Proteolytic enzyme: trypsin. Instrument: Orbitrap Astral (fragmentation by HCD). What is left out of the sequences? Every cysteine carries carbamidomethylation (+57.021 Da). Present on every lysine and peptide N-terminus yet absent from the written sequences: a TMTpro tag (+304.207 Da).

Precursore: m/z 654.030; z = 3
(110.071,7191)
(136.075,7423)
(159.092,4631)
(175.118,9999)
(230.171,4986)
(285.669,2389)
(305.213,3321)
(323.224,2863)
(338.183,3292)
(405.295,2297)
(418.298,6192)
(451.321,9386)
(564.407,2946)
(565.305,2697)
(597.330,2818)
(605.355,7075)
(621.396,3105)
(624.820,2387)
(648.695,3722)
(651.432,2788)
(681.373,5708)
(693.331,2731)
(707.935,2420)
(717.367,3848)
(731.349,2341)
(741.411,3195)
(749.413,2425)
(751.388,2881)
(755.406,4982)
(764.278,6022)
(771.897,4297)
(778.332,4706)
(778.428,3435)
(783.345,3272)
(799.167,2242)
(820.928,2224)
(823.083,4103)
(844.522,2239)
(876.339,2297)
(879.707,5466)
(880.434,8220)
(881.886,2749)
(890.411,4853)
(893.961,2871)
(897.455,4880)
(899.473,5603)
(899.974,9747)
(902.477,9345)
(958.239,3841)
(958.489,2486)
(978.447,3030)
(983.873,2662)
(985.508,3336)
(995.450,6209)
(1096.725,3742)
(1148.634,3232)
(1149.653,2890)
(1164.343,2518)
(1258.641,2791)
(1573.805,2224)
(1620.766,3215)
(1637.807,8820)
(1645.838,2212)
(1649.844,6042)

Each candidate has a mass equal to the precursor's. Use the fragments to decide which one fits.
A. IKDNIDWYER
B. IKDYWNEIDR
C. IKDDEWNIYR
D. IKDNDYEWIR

The answer is IKDDEWNIYR, option C. Matched b and y ions stand at 4 for A, 4 for B, 10 for C and 4 for D.

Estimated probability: 99%
Fragment annotation:
y1: 175.118
y2: 338.183
y4: 565.305
y5: 751.388
y6: 880.434
y7: 995.450
y9^2: 771.897
b1: 418.298
b5^2: 605.355
b7^2: 755.406
y7-17: 978.447
Imm-Y: 136.075
Imm-W: 159.092
cleaved tag: 305.213